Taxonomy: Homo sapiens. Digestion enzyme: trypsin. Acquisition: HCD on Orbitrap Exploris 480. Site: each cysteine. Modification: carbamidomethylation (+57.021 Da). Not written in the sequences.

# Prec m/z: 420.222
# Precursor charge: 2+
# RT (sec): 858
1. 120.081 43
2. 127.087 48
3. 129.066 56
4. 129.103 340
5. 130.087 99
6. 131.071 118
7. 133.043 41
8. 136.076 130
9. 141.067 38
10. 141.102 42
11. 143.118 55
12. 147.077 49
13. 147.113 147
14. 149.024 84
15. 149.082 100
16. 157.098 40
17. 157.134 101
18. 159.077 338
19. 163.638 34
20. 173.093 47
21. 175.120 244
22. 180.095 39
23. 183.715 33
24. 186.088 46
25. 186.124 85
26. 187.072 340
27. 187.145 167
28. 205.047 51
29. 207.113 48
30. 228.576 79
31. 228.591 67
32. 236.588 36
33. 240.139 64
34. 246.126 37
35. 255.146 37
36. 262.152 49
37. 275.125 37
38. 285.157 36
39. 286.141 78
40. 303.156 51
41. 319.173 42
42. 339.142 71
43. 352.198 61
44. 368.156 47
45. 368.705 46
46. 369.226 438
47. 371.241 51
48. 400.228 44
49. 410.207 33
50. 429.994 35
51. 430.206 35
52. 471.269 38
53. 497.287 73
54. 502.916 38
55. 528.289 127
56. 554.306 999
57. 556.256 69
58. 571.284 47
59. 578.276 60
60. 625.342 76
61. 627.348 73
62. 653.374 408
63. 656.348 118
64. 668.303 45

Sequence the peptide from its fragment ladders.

With a charge of 2+, the precursor at m/z 420.222 amounts to 838.429 Da as a neutral molecule.

Stepping through the y ions from the C-terminus, beginning from water plus a proton (19.018):
y1 175.120: +156.102 = R
y3 369.226: +194.106 = possibly P + P
y4 497.287: +128.061 = Q
y5 554.306: +57.019 = G
y6 653.374: +99.068 = V
Between the last y ion and the whole peptide (MH+): 186.06 = possibly W, or A + D, or E + G (order not shown)

b series (read from the N-terminus; start 1.007, a proton):
b ion 187.072: +186.065 = possibly W, or A + D, or E + G (order not shown)
b ion 286.141: +99.069 = V

Partial sequence: [186.065]VGQ[194.106]R.

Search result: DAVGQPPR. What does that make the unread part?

The gap of 186.065 is DA, calculated 186.064.
The gap of 194.106 is PP, calculated 194.106.
The whole peptide comes to 838.430 Da, against 838.429 measured.

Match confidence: almost certain, 99%
Interpreted peaks: 129.103: internal-VG-CO | 157.098: internal-VG | 159.077: a2 | 175.120: y1 | 186.088: internal-GQ | 187.072: b2 | 255.146: y2-NH3 | 285.157: internal-VGQ | 286.141: b3 | 352.198: y3-NH3 | 369.226: y3 | 497.287: y4 | 554.306: y5 | 653.374: y6